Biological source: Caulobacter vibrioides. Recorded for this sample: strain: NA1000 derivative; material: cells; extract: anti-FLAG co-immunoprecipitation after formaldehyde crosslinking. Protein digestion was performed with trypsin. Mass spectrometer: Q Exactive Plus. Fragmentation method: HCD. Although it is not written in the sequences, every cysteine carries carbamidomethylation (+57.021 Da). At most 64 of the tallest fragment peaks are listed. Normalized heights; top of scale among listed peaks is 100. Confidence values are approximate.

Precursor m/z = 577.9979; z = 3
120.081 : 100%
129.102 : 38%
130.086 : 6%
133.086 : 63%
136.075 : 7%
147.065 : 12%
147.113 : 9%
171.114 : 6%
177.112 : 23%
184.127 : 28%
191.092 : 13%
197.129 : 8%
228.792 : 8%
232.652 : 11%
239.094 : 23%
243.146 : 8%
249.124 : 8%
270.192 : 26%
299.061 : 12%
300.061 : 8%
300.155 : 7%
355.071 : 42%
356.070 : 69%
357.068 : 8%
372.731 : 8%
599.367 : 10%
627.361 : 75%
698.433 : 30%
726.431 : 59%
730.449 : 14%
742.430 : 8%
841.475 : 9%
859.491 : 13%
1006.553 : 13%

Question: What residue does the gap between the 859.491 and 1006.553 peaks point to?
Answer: Observed 147.062, residue mass 147.068, matched to phenylalanine (F).

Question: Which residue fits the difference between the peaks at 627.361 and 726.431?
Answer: The spacing comes out at 99.070. That corresponds to valine (V), residue mass 99.068.

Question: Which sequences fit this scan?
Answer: RLPPYVFEEVNKIK
Confidence: 0.99
Next best: none

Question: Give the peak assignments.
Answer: y1+ = 147.113; y6+ = 730.449; y7+ = 859.491; y8+ = 1006.553; b2+ = 270.192; b3++ = 184.127; b4++ = 232.652; b5+ = 627.361; b6+ = 726.431; y1-H2O+ = 129.102; y1-NH3+ = 130.086; y7-H2O+ = 841.475; a5+ = 599.367; a6+ = 698.433; int(NK) = 243.146; Imm-F = 120.081; Imm-Y = 136.075

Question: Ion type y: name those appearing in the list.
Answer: y1, y6, y7 and y8.

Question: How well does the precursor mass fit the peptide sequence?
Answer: Theoretical m/z 577.9979; mass error 0.0 ppm.

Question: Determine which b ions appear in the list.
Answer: b2, b3, b4, b5 and b6.